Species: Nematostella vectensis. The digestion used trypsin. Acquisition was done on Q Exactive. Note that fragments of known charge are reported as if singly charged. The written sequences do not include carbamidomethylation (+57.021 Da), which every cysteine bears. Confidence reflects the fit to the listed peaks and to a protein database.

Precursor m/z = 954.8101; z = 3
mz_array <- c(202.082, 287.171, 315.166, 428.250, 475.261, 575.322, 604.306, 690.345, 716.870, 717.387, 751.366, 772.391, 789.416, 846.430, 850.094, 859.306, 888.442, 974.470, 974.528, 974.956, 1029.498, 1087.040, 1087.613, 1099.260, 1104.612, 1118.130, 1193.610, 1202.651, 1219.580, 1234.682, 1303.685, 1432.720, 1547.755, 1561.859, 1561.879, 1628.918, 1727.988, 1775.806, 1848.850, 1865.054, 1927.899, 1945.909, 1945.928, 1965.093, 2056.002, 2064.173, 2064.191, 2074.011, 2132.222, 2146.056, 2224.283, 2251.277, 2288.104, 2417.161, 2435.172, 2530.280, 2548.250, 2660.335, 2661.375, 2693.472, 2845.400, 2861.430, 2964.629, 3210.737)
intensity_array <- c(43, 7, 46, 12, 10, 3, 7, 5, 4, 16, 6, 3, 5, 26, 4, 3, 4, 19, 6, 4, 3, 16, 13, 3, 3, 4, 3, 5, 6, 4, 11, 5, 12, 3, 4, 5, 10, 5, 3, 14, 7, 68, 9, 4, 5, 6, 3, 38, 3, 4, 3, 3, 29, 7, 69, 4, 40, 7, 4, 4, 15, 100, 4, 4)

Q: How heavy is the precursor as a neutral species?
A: It is 2861.408 Da, since (m/z − 1.00728) × 3 gives that value.

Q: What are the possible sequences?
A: SNIIFDVKPWDDETDLKELENSVR 99%

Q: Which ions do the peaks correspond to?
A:
202.08  b2
287.17  a3
315.17  b3
428.25  b4
475.26  y4
575.32  b5
604.31  y5
690.35  b6
716.87  y12^2
717.39  y6
772.39  b7-NH3
789.42  b7
846.43  y7
850.09  y21^3
974.53  y8
1087.04  y18^2
1087.61  y9
1202.65  y10
1303.69  y11
1432.72  y12
1547.76  y13
1775.81  b15
1848.85  y15
1927.90  y16-H2O
1945.91  y16
2056.00  y17-H2O
2074.01  y17
2146.06  b18
2288.10  y19
2417.16  y20-H2O
2435.17  y20
2548.25  y21